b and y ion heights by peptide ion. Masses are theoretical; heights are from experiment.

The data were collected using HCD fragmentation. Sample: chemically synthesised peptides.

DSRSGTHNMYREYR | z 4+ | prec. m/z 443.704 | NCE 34
{175.119, 22} <y1>,
{203.066, 3} <b2>,
{252.114, 3} <b5^2+>,
{302.638, 1} <b6^2+>,
{312.167, 2} <y4^2+>,
{338.182, 26} <y2>,
{359.167, 3} <b3>,
{371.167, 12} <b7^2+>,
{390.182, 42} <y8^3+>,
{393.698, 9} <y5^2+>,
{423.865, 5} <y9^3+>,
{428.189, 17} <b8^2+>,
{435.863, 2} <b11^3+>,
{442.872, 2} <y10^3+>,
{446.199, 1} <b4>,
{459.219, 27} <y6^2+>,
{467.225, 6} <y3>,
{471.882, 5} <y11^3+>,
{478.877, 1} <b12^3+>,
{493.709, 3} <b9^2+>,
{503.221, 9} <b5>,
{516.240, 100} <y7^2+>,
{523.916, 2} <y12^3+>,
{552.927, 5} <y13^3+>,
{584.769, 21} <y8^2+>,
{604.269, 17} <b6>,
{635.293, 1} <y9^2+>,
{663.804, 1} <y10^2+>,
{707.320, 2} <y11^2+>,
{741.327, 1} <b7>

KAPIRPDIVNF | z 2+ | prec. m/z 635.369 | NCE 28
{166.086, 22} <y1>,
{200.139, 48} <b2>,
{280.129, 64} <y2>,
{297.192, 1} <b3>,
{379.198, 8} <y3>,
{389.732, 8} <b7^2+>,
{410.276, 1} <b4>,
{446.274, 8} <b8^2+>,
{492.282, 3} <y4>,
{495.808, 34} <b9^2+>,
{535.803, 33} <y9^2+>,
{552.830, 64} <b10^2+>,
{566.377, 9} <b5>,
{571.322, 3} <y10^2+>,
{704.361, 5} <y6>,
{778.457, 9} <b7>,
{860.462, 4} <y7>,
{891.541, 13} <b8>,
{973.547, 6} <y8>,
{990.609, 39} <b9>,
{1070.599, 100} <y9>,
{1104.652, 5} <b10>,
{1141.636, 30} <y10>

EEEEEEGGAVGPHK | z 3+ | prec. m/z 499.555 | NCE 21
{147.113, 4} <y1>,
{259.092, 28} <b2>,
{361.701, 33} <y8^2+>,
{426.222, 38} <y9^2+>,
{438.246, 10} <y4>,
{490.743, 100} <y10^2+>,
{555.265, 58} <y11^2+>,
{619.786, 49} <y12^2+>

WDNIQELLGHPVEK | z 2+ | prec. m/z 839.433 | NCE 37
{147.113, 7} <y1>,
{276.155, 24} <y2>,
{302.114, 39} <b2>,
{375.224, 8} <y3>,
{416.156, 42} <b3>,
{472.277, 100} <y4>,
{529.241, 8} <b4>,
{609.336, 10} <y5>,
{666.357, 28} <y6>,
{779.441, 18} <y7>,
{786.342, 1} <b6>,
{892.525, 16} <y8>,
{1021.568, 16} <y9>,
{1069.531, 1} <b9>,
{1149.626, 10} <y10>,
{1262.710, 3} <y11>,
{1491.780, 1} <y13>

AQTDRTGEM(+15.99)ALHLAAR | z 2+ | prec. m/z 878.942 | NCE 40
{175.119, 100} <y1>,
{200.103, 51} <b2>,
{246.156, 20} <y2>,
{301.151, 7} <b3>,
{317.193, 33} <y3>,
{430.277, 31} <y4>,
{503.717, 3} <b9^2+>,
{539.235, 4} <b10^2+>,
{567.336, 33} <y5>,
{572.279, 21} <b5>,
{664.307, 5} <b12^2+>,
{671.356, 5} <y12^2+>,
{673.326, 3} <b6>,
{680.420, 19} <y6>,
{720.849, 2} <b13^2+>,
{730.348, 6} <b7>,
{751.457, 39} <y7>,
{859.390, 25} <b8>,
{1077.463, 4} <b10>,
{1084.557, 2} <y10>,
{1190.547, 8} <b11>

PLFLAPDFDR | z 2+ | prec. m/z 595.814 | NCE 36
{175.119, 98} <y1>,
{211.144, 100} <b2>,
{358.213, 25} <b3>,
{437.214, 23} <y3>,
{649.294, 52} <y5>,
{720.331, 57} <y6>,
{833.415, 23} <y7>,
{980.484, 96} <y8>,
{1093.568, 21} <y9>

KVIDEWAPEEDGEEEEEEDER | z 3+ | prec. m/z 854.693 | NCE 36
{175.119, 30} <y1>,
{304.162, 100} <y2>,
{341.255, 10} <b3>,
{419.188, 21} <y3>,
{456.282, 11} <b4>,
{548.231, 26} <y4>,
{585.324, 5} <b5>,
{677.274, 37} <y5>,
{771.404, 16} <b6>,
{806.316, 40} <y6>,
{842.441, 46} <b7>,
{935.359, 38} <y7>,
{1064.401, 39} <y8>,
{1068.536, 4} <b9>,
{1193.444, 9} <y9>,
{1250.465, 24} <y10>,
{1365.492, 14} <y11>,
{1494.535, 4} <y12>,
{1623.578, 4} <y13>

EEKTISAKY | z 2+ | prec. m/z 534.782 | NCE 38
{182.081, 100} <y1>,
{259.092, 14} <b2>,
{310.176, 79} <y2>,
{381.213, 20} <y3>,
{444.245, 20} <b8^2+>,
{468.245, 60} <y4>,
{488.235, 24} <b4>,
{581.329, 30} <y5>,
{682.377, 30} <y6>,
{688.351, 13} <b6>,
{759.388, 13} <b7>,
{810.472, 18} <y7>

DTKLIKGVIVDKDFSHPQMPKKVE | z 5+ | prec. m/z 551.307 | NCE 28
{148.060, 42} <y1>,
{217.082, 17} <b2>,
{247.129, 10} <y2>,
{300.689, 6} <y5^2+>,
{345.177, 5} <b3>,
{375.224, 6} <y3>,
{428.269, 9} <b8^2+>,
{443.232, 19} <y11^3+>,
{458.261, 24} <b4>,
{475.949, 7} <b13^3+>,
{478.765, 100} <y8^2+>,
{481.575, 9} <y12^3+>,
{484.811, 5} <b9^2+>,
{524.273, 15} <y13^3+>,
{547.295, 17} <y9^2+>,
{562.615, 13} <y14^3+>,
{571.345, 21} <b5>,
{590.811, 11} <y10^2+>,
{591.858, 12} <b11^2+>,
{595.638, 34} <y15^3+>,
{599.668, 40} <b16^3+>,
{600.372, 25} <y5>,
{633.333, 45} <y16^3+>,
{664.345, 17} <y11^2+>,
{666.356, 10} <y17^3+>,
{674.705, 6} <b18^3+>,
{685.363, 42} <y18^3+>,
{721.858, 23} <y12^2+>,
{728.061, 9} <y19^3+>,
{731.412, 9} <y6>,
{843.419, 7} <y14^2+>,
{956.523, 7} <y8>

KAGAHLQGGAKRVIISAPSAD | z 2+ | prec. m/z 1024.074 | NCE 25
{389.167, 47} <y4>,
{460.204, 11} <y5>,
{547.236, 10} <y6>,
{578.341, 17} <b6>,
{660.320, 10} <y7>,
{694.418, 11} <b14^2+>,
{706.399, 10} <b7>,
{750.960, 36} <b15^2+>,
{829.994, 100} <b17^2+>,
{922.037, 19} <b19^2+>,
{924.508, 33} <y19^2+>,
{957.555, 61} <b20^2+>,
{960.026, 22} <y20^2+>,
{1028.573, 10} <y10>,
{1341.749, 19} <y14>,
{1500.912, 11} <b15>

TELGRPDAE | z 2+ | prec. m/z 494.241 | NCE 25
{148.060, 7} <y1>,
{219.098, 2} <y2>,
{231.098, 62} <b2>,
{344.182, 5} <b3>,
{379.196, 5} <y7^2+>,
{385.196, 1} <b7^2+>,
{401.203, 1} <b4>,
{420.714, 2} <b8^2+>,
{431.177, 5} <y4>,
{443.717, 2} <y8^2+>,
{557.304, 5} <b5>,
{587.278, 2} <y5>,
{644.300, 40} <y6>,
{757.384, 100} <y7>,
{769.384, 3} <b7>,
{840.421, 5} <b8>,
{886.427, 5} <y8>